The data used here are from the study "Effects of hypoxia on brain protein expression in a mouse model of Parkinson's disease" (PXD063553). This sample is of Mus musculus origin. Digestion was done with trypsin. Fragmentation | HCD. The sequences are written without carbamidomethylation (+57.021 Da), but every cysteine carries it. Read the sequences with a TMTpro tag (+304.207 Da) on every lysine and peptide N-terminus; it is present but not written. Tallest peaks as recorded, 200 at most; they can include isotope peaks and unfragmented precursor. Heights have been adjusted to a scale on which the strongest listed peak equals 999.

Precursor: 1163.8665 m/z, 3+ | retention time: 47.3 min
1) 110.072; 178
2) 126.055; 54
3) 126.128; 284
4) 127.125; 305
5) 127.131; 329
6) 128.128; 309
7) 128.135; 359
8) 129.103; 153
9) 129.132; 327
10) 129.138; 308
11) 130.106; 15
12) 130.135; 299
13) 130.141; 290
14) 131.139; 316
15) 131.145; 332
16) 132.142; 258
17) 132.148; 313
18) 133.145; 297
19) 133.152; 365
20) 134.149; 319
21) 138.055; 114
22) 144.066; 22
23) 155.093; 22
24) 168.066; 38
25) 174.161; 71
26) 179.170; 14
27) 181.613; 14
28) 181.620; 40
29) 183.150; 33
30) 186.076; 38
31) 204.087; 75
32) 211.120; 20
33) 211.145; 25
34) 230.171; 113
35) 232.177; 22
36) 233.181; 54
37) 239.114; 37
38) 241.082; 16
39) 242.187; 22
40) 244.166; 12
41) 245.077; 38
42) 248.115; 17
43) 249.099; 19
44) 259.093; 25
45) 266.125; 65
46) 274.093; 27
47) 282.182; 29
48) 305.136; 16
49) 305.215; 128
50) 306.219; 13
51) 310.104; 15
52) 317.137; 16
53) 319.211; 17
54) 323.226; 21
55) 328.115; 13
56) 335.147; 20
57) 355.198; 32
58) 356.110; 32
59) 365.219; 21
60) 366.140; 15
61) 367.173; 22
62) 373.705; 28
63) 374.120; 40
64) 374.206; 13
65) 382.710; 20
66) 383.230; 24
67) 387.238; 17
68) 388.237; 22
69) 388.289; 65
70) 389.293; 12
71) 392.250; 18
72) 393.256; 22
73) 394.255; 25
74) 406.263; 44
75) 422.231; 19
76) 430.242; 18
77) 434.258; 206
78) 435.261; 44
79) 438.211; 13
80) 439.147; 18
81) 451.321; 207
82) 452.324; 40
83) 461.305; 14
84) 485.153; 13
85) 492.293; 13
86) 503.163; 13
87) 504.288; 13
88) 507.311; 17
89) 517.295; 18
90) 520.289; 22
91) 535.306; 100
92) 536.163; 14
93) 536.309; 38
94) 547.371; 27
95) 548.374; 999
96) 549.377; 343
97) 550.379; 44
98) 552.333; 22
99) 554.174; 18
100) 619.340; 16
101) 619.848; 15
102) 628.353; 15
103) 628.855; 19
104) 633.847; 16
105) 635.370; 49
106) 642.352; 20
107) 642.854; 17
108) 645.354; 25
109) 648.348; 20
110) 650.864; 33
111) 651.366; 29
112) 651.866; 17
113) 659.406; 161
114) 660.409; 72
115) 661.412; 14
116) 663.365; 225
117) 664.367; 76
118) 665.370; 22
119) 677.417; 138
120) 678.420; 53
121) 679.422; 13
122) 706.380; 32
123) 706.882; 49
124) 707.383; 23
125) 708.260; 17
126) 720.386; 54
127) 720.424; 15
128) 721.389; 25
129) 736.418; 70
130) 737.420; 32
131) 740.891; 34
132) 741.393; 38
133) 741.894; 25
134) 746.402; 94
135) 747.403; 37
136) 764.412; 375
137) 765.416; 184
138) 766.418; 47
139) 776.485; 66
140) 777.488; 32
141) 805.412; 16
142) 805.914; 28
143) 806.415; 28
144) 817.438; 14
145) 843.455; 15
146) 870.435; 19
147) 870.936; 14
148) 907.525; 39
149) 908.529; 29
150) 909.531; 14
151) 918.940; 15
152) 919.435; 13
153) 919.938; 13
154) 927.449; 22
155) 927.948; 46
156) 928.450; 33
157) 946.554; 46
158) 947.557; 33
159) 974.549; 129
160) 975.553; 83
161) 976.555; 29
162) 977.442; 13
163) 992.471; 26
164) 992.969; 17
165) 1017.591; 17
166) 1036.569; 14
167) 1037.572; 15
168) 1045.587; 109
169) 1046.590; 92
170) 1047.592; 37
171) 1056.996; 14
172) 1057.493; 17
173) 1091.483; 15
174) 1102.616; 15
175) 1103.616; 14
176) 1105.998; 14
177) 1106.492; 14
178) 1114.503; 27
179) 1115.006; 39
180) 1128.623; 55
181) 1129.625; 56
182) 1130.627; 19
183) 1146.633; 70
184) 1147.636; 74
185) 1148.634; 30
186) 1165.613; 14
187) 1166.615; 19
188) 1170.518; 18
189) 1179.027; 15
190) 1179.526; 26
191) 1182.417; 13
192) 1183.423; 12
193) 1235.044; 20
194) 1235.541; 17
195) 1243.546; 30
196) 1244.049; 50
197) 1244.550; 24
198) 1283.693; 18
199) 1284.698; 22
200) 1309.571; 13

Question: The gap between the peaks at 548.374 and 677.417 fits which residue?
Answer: Observed 129.043, residue mass 129.043, matched to glutamate (E).

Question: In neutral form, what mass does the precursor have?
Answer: A neutral mass of 3488.578 Da follows from (m/z − 1.00728) × 3.

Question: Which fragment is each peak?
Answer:
110.07,Imm-H
126.13,reporter
127.13,reporter
127.13,reporter
128.13,reporter
128.14,reporter
129.13,reporter
129.14,reporter
130.14,reporter
130.14,reporter
131.14,reporter
131.15,reporter
132.14,reporter
132.15,reporter
133.15,reporter
133.15,reporter
134.15,reporter
183.15,PL-CO internal
211.12,TH-CO internal
211.15,PL internal
239.11,TH internal
241.08,EE-H2O internal
245.08,ED internal
259.09,EE internal
266.13,HQ internal
282.18,PLA internal
305.22,cleaved tag
306.22,cleaved tag+i
356.11,EED-H2O internal
367.17,THQ internal
374.12,EED internal
383.23,TPLA internal
406.26,a_1
434.26,b_1
435.26,b_1+i
438.21,ATHQ internal
451.32,y_1
452.32,y_1+i
503.16,EEDE internal
507.31,a_2
517.30,b_2-H2O
520.29,PLATH internal
535.31,b_2
536.31,b_2+i
548.37,y_2
549.38,y_2+i
550.38,y_2+2i
635.37,a_3
642.35,b_9²⁺
642.85,b_9²⁺+i
645.35,b_3-H2O
648.35,PLATHQ internal
659.41,y_3-H2O
660.41,y_3-H2O+i
661.41,y_3-H2O+2i
663.37,b_3
664.37,b_3+i
665.37,b_3+2i
677.42,y_3
678.42,y_3+i
679.42,y_3+2i
706.38,b_10²⁺
706.88,b_10²⁺+i
707.38,b_10²⁺+2i
736.42,a_4
737.42,a_4+i
740.89,b_11-H3PO4²⁺
741.39,b_11-H3PO4²⁺+i
741.89,b_11-H3PO4²⁺+2i
746.40,b_4-H2O
747.40,b_4-H2O+i
764.41,b_4
765.42,b_4+i
766.42,b_4+2i
776.49,y_4
777.49,y_4+i
805.41,b_12-H3PO4²⁺
805.91,b_12-H3PO4²⁺+i
806.42,b_12-H3PO4²⁺+2i
843.46,b_5-H2O
907.53,y_5
908.53,y_5+i
909.53,y_5+2i
927.45,b_14-H3PO4²⁺
927.95,b_14-H3PO4²⁺+i
928.45,b_14-H3PO4²⁺+2i
946.55,a_6
947.56,a_6+i
974.55,b_6
975.55,b_6+i
976.56,b_6+2i
1017.59,a_7
1036.57,y_6
1037.57,y_6+i
1045.59,b_7
1046.59,b_7+i
1047.59,b_7+2i
1128.62,b_8-H2O
1129.63,b_8-H2O+i
1130.63,b_8-H2O+2i
1146.63,b_8
1147.64,b_8+i
1148.63,b_8+2i
1165.61,y_7
1166.62,y_7+i
1283.69,b_9
1284.70,b_9+i

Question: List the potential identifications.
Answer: ETQTPLATHQS(+79.97)EEDEEDEEMVEPK
Confidence in the match: firm, 99%

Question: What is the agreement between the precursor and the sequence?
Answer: The mass error is +2.9 ppm, as the calculated m/z is 1163.8631.